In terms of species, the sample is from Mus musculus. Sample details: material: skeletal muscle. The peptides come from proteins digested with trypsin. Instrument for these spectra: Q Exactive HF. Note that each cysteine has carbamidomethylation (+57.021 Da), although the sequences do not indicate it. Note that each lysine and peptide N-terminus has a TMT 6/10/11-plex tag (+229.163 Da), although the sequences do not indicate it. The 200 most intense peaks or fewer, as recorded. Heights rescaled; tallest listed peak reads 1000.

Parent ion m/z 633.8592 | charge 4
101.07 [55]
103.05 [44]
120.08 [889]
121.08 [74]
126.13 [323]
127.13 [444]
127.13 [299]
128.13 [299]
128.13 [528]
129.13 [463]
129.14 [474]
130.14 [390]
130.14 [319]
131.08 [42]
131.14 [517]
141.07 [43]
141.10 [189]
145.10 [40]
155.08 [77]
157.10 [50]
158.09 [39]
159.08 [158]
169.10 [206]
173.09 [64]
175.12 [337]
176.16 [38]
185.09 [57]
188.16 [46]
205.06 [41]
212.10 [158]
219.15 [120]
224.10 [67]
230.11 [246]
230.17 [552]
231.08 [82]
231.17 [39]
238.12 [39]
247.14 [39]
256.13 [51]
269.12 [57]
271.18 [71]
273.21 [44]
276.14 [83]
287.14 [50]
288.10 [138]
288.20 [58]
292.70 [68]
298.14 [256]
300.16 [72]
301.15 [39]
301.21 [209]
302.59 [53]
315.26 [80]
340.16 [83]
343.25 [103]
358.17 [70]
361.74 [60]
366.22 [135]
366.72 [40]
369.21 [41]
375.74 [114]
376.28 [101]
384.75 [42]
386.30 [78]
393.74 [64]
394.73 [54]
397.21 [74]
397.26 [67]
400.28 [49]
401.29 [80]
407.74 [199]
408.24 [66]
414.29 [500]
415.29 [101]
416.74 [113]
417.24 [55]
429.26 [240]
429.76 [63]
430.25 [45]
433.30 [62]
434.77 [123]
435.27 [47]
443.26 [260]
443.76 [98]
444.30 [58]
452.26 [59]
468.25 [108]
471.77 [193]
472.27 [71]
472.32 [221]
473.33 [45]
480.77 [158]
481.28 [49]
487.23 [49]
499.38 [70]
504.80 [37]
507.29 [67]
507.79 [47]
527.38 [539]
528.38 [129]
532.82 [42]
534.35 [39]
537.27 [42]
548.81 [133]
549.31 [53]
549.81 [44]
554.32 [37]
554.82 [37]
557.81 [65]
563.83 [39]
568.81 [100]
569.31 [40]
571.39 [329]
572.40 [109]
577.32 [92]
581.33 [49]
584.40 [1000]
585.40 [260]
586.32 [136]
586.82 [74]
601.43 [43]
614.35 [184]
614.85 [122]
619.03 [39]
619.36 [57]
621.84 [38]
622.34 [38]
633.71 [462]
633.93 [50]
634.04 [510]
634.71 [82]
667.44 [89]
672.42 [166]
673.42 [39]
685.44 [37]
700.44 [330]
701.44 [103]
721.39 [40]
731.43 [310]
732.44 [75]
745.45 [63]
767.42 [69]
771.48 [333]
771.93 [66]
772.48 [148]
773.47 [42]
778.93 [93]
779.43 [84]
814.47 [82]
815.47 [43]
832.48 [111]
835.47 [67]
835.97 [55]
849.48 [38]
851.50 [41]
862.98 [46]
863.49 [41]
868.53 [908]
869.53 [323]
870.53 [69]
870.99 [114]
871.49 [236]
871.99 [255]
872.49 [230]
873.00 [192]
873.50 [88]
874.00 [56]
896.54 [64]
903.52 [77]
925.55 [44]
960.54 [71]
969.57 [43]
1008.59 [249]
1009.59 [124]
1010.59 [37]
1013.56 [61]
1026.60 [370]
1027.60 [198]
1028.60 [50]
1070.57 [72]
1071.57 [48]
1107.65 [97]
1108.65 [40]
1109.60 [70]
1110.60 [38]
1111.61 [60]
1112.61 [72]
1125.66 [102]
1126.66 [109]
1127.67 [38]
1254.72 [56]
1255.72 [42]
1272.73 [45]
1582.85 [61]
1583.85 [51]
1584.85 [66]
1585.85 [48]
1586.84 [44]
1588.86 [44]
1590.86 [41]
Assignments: y1 (175.12), y2 (288.20), y3 (401.29), y4 (472.32), y5 (571.39), y6 (700.44), y7 (771.48), y8 (868.53), y8 2+ (434.77), y9 (969.57), y10 (1026.60), y11 (1125.66), y12 (1272.73), b1 (301.21), b2 (414.29), b3 (527.38), b4 (584.40), b5 (731.43), b6 (832.48), b7 (903.52), b8 (960.54), y1-NH3 (158.09), y2-NH3 (271.18), y8-NH3 (851.50), y10-H2O (1008.59), y10-H2O 2+ (504.80), y11-H2O (1107.65), y11-NH3 2+ (554.82), y12-H2O (1254.72), b5-CH4SO (667.44), b6-H2O (814.47), b8-CH4SO (896.54), b9-H2O (1013.56), a1 (273.21), a2 (386.30), a3 (499.38), internal-TG-CO (131.08), internal-TG-H2O (141.07), internal-PA-CO (141.10), internal-TA-CO (145.10), internal-TA-H2O (155.08), internal-VG (157.10), internal-TG (159.08), internal-PA (169.10), internal-TA (173.09), internal-GM[Oxidation] (205.06), internal-TAG-H2O (212.10), internal-FV-CO (219.15), internal-TAG (230.11), internal-GTP-H2O (238.12), internal-FV (247.14), internal-GTP (256.13), internal-GAF (276.14), internal-GATG (287.14), internal-PAE (298.14), internal-AEV (300.16), internal-TAGA (301.15), internal-PAEV (397.21), internal-PAEVA (468.25), internal-PAEVAL (581.33), immonium F (120.08), cleaved tag (230.17), tag reporter (126.13), tag reporter (127.13), tag reporter (127.13), tag reporter (128.13), tag reporter (128.13), tag reporter (129.13), tag reporter (129.14), tag reporter (130.14), tag reporter (130.14), tag reporter (131.14), immonium F 13C (121.08), cleaved tag 13C (231.17), b2 13C (415.29), y8 2+ 13C (435.27), y4 13C (473.33), b3 13C (528.38), y5 13C (572.40), b4 13C (585.40), y6 13C (701.44), b5 13C (732.44), y7 13C (772.48), b6-H2O 13C (815.47), y8 13C (869.53), y8 13C2 (870.53), y10-H2O 13C (1009.59), y10-H2O 13C2 (1010.59), y10 13C (1027.60), y10 13C2 (1028.60), y11 13C (1126.66), y11 13C2 (1127.67), y12-H2O 13C (1255.72)
First choice: ALIGM[Oxidation]TAGATGAFVGTPAEVALIR (prob. 99%)
Modified residues: oxidation on M5; Matched intensity: 65%; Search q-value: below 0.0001; Organism: Mus musculus; Measured neutral mass: 2531.408 Da